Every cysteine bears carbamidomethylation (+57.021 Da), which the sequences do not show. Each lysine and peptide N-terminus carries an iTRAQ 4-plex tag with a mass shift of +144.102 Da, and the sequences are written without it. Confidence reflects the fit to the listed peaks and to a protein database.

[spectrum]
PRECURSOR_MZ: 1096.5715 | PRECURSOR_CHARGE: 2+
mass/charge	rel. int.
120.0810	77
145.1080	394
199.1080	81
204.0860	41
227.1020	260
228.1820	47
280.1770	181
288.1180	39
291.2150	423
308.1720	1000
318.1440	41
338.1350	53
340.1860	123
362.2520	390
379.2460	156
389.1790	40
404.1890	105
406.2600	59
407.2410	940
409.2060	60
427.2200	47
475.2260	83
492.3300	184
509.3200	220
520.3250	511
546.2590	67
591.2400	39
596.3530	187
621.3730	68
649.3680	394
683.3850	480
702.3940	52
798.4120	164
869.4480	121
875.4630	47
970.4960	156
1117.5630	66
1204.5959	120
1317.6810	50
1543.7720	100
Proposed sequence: YVLEPEISFTADSSFAK
Probability: 99%
Precursor mass error: -0.4 ppm
From protein: UDP-glucose:glycoprotein glucosyltransferase 1 (Uggt1, Q6P5E4)
Neutral mass: 2191.128 Da
Peak identities: [(291.2150, "y1"), (362.2520, "y2"), (509.3200, "y3"), (596.3530, "y4"), (683.3850, "y5"), (798.4120, "y6"), (869.4480, "y7"), (970.4960, "y8"), (1117.5630, "y9"), (1204.5959, "y10"), (1317.6810, "y11"), (1543.7720, "y13"), (308.1720, "b1"), (407.2410, "b2"), (520.3250, "b3"), (649.3680, "b4"), (875.4630, "b6"), (280.1770, "a1"), (379.2460, "a2"), (492.3300, "a3"), (621.3730, "a4"), (199.1080, "EP-28 internal"), (227.1020, "EP internal"), (288.1180, "TAD internal"), (340.1860, "LEP internal"), (427.2200, "PEIS internal"), (120.0810, "Imm-F"), (145.1080, "tag ion")]

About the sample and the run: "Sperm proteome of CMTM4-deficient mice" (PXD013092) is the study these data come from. The sample is from Mus musculus. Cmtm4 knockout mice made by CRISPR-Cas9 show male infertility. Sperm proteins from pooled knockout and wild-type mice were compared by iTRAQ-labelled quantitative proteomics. Experimental condition: material: sperm; itraq mix: Cmtm4 knockout and wild type. Proteolysis was carried out with trypsin. Data were collected on Q Exactive.